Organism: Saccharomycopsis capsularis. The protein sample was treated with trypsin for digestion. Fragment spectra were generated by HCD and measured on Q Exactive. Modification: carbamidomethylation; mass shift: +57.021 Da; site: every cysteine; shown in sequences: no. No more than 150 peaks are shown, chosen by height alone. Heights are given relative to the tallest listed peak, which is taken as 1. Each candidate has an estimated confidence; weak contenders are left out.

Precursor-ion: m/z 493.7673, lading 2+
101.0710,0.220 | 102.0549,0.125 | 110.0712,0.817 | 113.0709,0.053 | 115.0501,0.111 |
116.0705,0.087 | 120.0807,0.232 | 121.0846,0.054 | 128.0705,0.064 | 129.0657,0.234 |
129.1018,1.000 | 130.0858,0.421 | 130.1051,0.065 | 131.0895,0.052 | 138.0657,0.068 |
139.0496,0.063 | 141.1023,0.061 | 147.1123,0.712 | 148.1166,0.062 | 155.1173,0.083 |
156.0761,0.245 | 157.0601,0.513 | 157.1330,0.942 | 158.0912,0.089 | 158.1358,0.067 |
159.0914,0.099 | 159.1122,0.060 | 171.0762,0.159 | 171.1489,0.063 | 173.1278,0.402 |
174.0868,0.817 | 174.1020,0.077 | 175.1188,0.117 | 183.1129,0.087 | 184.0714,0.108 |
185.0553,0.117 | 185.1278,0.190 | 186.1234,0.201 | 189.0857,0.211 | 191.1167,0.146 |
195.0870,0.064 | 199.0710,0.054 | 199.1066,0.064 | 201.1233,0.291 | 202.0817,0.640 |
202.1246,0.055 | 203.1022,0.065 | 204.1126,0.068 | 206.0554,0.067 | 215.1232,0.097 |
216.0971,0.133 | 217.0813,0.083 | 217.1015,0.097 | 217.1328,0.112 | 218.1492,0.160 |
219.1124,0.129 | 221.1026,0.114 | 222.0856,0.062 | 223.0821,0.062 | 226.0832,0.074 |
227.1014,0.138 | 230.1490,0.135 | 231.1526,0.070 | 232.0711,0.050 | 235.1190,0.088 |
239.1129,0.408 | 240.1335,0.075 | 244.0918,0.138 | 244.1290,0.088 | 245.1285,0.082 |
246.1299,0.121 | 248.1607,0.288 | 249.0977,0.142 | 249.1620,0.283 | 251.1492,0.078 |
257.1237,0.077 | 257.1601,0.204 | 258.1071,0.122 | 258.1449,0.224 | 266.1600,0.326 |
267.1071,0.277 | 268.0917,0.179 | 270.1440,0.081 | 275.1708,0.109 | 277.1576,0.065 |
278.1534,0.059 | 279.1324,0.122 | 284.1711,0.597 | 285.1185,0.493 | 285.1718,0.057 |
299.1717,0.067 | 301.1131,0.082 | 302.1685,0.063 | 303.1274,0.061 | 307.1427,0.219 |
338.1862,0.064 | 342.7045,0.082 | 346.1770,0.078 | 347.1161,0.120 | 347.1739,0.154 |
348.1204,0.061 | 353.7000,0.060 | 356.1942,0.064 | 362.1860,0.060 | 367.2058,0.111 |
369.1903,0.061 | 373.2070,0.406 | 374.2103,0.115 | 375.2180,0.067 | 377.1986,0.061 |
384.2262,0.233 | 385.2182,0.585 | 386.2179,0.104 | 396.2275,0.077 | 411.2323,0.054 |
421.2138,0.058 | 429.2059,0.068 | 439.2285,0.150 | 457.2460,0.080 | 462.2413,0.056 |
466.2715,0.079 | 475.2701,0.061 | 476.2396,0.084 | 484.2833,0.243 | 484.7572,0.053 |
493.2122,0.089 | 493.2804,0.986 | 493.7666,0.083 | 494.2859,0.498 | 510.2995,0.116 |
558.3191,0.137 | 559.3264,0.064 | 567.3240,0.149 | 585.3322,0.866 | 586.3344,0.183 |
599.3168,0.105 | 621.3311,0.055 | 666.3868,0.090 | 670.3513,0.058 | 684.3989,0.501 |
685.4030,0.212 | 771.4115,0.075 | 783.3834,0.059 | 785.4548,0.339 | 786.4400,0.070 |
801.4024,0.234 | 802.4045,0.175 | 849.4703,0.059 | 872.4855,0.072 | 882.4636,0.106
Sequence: NSTVTVTHK [almost certain, 99%]
Modifications: none | Molecular formula: C41H71N13O15 | Calculated mass: 985.5193 Da | Mass error: +0.8 ppm | Intensity explained: 40% | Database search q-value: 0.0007 | Protein: homoisocitrate dehydrogenase (DASC09_055680, A0AAV5QU33)
Annotation:
110.07 → immonium H
129.10 → y1-H2O
130.09 → y1-NH3
130.11 → y1-H2O isotope
131.09 → y1-NH3 isotope
147.11 → y1
148.12 → y1 isotope
174.09 → a2
184.07 → b2-H2O
185.06 → b2-NH3
202.08 → b2
266.16 → y2-H2O
284.17 → y2
285.12 → b3-H2O
285.17 → y2 isotope
302.17 → int(TVT)
303.13 → b3
342.70 → y6(2+)
367.21 → y3-H2O
384.23 → y7-H2O(2+)
385.22 → y3
386.22 → y3 isotope
439.23 → int(TVTH)
466.27 → y4-H2O
484.28 → y4
484.76 → precursor-H2O(2+)
493.77 → precursor(2+)
567.32 → y5-H2O
585.33 → y5
586.33 → y5 isotope
666.39 → y6-H2O
684.40 → y6
685.40 → y6 isotope
785.45 → y7
872.49 → y8